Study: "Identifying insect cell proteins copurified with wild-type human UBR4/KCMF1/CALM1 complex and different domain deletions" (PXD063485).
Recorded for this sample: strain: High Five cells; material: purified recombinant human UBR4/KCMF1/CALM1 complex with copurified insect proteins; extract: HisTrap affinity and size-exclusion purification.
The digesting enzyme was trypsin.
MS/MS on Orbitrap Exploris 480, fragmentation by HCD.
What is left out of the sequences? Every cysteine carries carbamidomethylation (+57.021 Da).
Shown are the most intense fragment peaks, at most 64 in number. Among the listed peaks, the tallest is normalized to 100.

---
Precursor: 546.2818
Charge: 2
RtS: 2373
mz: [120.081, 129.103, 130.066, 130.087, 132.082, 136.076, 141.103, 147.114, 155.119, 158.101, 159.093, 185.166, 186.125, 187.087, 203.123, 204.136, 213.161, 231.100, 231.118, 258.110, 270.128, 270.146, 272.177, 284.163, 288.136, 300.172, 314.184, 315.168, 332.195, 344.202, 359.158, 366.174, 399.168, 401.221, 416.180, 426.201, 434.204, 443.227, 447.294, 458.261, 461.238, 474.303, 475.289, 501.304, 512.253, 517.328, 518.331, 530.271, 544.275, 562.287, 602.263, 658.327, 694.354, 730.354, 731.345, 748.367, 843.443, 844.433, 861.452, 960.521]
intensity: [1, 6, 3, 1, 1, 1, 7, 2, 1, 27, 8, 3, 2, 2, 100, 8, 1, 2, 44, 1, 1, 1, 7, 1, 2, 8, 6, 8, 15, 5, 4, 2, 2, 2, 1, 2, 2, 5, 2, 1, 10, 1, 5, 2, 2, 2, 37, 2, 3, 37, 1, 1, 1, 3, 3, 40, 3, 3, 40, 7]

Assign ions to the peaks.
147.114 [y1 +K]; 204.136 [y2 +G]; 332.195 [y3 +Q]; 461.238 [y4 +E]; 562.287 [y5 +T]; 748.367 [y6 +W]; 861.452 [y7 +L]; 960.521 [y8 +V]; 231.118 [b2 +MV]; 344.202 [b3 +L]; 129.103 [y1-18]; 130.087 [y1-17]; 186.125 [y2-18]; 314.184 [y3-18]; 315.168 [y3-17]; 443.227 [y4-18]; 544.275 [y5-18]; 730.354 [y6-18]; 731.345 [y6-17]; 366.174 [y6-17^2]; 843.443 [y7-18]; 844.433 [y7-17]; 203.123 [a2]; 185.166 [VL-28 internal]; 213.161 [VL internal]; 231.100 [TE internal]; 258.110 [EQ internal]; 270.128 [WT-18 internal]; 272.177 [LW-28 internal]; 288.136 [WT internal]; 300.172 [LW internal]; 359.158 [TEQ internal]; 401.221 [LWT internal]; 416.180 [TEQG internal]; 159.093 [imm(W)]

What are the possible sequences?
MVLWTEQGK
Chance of being right: 0.99

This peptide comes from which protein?
Small ribosomal subunit protein mS31 (LOC113501796, A0A7E5WDV3), residues 259 to 267.

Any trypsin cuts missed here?
Zero.